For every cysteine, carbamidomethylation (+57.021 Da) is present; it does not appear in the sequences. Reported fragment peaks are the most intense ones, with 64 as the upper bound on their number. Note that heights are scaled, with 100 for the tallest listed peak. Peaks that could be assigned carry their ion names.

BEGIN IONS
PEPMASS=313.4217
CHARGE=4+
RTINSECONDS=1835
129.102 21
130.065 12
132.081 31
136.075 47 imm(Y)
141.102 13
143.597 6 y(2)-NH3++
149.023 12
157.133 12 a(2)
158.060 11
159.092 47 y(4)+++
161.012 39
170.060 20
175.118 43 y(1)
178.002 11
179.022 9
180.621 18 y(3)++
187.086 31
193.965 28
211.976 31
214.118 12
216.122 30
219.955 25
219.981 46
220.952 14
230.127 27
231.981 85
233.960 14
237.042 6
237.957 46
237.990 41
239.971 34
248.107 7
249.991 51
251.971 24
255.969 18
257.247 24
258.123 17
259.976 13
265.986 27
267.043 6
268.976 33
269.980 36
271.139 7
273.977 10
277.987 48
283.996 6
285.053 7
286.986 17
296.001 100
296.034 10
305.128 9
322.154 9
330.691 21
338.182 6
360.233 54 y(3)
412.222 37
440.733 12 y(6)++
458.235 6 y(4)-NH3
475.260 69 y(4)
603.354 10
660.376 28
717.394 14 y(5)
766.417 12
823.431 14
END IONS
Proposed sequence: IAWYK(gg)DGKR (0.99)
Elemental formula: C57H87N17O15
Calculated monoisotopic mass: 1249.6568 Da
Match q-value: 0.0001
From protein: Titin (Ttn, A2ASS6)
Order not shown by the fragments: I1-W3, G7-K8

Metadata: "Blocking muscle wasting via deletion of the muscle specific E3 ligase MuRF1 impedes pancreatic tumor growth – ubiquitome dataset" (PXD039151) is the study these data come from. Material from Mus musculus was analysed. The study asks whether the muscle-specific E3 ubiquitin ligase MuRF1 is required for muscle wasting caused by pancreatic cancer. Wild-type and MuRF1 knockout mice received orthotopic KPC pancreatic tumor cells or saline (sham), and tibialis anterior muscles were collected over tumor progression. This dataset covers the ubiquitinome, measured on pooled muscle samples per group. Proteins were digested with trypsin. Fragmentation was carried out by HCD, with Orbitrap Fusion Lumos as the instrument.